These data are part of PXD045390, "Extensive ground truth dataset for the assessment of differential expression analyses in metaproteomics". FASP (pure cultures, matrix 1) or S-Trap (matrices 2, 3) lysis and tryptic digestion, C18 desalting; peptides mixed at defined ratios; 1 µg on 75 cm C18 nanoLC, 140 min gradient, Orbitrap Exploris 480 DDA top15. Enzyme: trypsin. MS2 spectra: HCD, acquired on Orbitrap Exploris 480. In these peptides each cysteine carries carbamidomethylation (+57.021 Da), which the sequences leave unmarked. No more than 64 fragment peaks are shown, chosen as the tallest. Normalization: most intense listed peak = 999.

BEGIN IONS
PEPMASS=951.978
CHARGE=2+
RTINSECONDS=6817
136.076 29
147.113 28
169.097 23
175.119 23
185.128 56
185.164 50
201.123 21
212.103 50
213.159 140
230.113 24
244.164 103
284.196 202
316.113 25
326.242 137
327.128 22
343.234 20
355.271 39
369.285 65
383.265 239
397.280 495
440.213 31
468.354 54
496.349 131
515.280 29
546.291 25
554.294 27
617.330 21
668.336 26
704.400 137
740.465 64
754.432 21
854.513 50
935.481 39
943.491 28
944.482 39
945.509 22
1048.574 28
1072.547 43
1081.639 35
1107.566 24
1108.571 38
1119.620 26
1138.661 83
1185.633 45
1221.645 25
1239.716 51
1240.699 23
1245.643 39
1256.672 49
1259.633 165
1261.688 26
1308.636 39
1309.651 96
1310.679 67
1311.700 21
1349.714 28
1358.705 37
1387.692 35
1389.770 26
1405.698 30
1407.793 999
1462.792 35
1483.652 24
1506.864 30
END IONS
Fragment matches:
  147.113 y1 +K
  244.164 y2 +P
  343.234 y3 +V
  1072.547 y10
  1185.633 y11 +L
  1256.672 y12 +A
  1387.692 y13 +M
  201.123 b2 +SL
  754.432 y7-NH3
Suggested sequence: SLDEAMALEDGDVTLVPK
Confidence: 45%
Runners-up: SLDEAMAIEDGDVTLVPK [45%]
The I/L forms fit the peaks equally well.
Likely co-fragmented peptide: IVIAVPATGGAVNPAVLAAAK [z=2] - b2 213.159, b3 326.242, b4 397.280, b5 496.349, y8 740.465, y12 1081.639, y13 1138.661, y16 1407.793, y17 1506.864